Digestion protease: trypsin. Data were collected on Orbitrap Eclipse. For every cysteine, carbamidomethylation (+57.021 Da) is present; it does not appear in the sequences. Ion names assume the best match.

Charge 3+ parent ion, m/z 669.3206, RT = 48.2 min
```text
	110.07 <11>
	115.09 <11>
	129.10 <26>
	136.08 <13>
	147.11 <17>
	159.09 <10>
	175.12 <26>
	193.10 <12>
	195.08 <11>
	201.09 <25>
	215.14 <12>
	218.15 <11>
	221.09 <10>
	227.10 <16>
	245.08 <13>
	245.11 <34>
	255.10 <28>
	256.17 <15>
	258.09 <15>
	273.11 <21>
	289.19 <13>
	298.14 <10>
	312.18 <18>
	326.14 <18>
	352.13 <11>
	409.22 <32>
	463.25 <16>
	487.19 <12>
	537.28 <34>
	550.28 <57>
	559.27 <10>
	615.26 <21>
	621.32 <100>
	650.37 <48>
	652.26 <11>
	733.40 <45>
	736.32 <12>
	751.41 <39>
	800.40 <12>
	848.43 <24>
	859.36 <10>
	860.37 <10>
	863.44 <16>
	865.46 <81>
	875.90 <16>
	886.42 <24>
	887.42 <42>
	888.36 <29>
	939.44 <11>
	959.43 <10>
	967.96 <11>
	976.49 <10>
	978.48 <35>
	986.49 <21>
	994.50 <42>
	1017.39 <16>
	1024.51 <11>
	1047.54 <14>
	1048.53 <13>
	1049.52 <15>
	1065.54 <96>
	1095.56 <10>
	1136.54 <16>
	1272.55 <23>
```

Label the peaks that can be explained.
[(147.11, "y1"), (218.15, "y2"), (289.19, "y3"), (463.25, "y5"), (550.28, "y6"), (621.32, "y7"), (863.44, "y9"), (978.48, "y10"), (1049.52, "y11"), (1136.54, "y12"), (875.90, "y17++"), (967.96, "y19++"), (256.17, "b3"), (1272.55, "b12"), (129.10, "y1-H2O"), (959.43, "y19-NH3++"), (939.44, "b9-H2O"), (115.09, "a2"), (487.19, "int(PCTQ)"), (615.26, "int(PCTQQ)")]

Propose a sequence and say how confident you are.
AALPCTQQSADEIASSSAAK (prob. 0.99)

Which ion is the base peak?
m/z 621.32 is labelled y7, which refers to the last 7 residues (ASSSAAK), charge 1+.

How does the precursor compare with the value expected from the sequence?
The computed m/z is 669.3214; the error is therefore -1.1 ppm.